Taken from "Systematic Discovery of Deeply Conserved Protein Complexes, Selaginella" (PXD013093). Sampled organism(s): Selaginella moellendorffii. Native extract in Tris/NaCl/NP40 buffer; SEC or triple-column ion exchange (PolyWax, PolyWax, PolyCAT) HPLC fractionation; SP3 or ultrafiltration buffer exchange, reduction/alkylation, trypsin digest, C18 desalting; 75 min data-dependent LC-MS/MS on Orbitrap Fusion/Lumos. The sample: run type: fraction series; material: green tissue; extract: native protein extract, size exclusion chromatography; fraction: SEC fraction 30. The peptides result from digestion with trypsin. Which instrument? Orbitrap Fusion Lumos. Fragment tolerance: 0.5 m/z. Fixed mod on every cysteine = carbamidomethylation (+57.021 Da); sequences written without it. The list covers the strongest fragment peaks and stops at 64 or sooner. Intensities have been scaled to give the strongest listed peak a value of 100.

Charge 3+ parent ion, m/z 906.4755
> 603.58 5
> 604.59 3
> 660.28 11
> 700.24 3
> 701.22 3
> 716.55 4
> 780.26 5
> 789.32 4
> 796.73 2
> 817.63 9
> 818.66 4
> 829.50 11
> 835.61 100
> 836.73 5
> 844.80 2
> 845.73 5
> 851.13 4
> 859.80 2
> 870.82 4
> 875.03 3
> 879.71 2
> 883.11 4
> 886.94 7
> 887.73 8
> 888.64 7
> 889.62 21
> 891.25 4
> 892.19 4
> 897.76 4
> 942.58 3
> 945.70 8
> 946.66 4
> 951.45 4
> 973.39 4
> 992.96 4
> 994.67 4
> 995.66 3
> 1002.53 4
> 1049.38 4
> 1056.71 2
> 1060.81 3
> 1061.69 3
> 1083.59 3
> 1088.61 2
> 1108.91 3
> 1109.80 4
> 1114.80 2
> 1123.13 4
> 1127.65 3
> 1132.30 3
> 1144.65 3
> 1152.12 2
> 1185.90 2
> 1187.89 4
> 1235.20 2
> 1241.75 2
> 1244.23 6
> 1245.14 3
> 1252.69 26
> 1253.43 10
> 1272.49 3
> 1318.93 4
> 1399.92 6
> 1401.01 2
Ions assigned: 603.58 y5 | 604.59 y5 isotope | 660.28 y12(2+) | 716.55 y6 | 817.63 y7 | 818.66 y7 isotope | 845.73 y16(2+) | 945.70 y9 | 946.66 y9 isotope | 1318.93 y12 | 1399.92 b13 | 1401.01 b13 isotope
Proposed sequence: TIPLEIM(+15.99)VDGDKAPIYGATLEELGR
Confidence: probable
Modifications: oxidation on M7 | Monoisotopic mass: 2716.3993 Da | Precursor mass error: +2.0 ppm | Cleavages seen: 6 of 24 | From protein: peptidylprolyl isomerase (SELMODRAFT_413851, D8RQF0) | Organism: Selaginella moellendorffii | Observed mass: 2716.405 Da | Order not fixed by the main ion series: T1-D9, G10-A13, P14-Y16, G17-A18, E21-R25